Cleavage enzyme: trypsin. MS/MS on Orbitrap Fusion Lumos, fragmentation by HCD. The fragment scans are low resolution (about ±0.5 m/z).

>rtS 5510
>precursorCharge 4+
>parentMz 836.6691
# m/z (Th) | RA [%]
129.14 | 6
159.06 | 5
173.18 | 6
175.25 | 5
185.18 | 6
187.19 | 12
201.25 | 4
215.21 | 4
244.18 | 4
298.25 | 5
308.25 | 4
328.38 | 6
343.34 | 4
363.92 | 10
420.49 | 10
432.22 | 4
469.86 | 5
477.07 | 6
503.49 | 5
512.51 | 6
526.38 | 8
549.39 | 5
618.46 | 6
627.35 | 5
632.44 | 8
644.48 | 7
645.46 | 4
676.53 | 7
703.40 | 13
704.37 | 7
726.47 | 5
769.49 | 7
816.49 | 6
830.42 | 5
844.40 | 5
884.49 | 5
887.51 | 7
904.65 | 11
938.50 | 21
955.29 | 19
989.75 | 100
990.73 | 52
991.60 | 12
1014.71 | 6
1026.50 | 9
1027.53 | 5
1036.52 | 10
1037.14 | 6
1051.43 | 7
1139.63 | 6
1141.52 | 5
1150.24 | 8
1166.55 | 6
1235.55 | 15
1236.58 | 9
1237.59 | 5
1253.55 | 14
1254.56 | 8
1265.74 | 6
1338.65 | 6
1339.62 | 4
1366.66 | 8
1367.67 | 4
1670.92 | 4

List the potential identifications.
DGTRDYTEIDSIPPLPLHALLAADQDTSYR
Conf.: very high

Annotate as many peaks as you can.
y(1) 175.25, y(6) 769.49, y(7) 884.49, y(8) 955.29, y(9) 1026.50, y(10) 1139.63, y(15) 1670.92, y(18)++ 989.75, b(2) 173.18, b(8) 938.50, b(8)++ 469.86, b(9) 1051.43, b(10) 1166.55, b(11) 1253.55, b(12) 1366.66, y(19)-H2O++ 1037.14, a(12) 1338.65, b(11)-H2O or y(11)-NH3 1235.55, y(9) isotope 1027.53, b(11) isotope 1254.56, b(12) isotope 1367.67

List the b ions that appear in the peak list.
b2, b8, b9, b10, b11 and b12.

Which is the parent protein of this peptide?
DmX-like protein 2 (Dmxl2, Q8BPN8), residues 1414 to 1443.

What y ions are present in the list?
y1, y6, y7, y8, y9, y10, y15 and y18.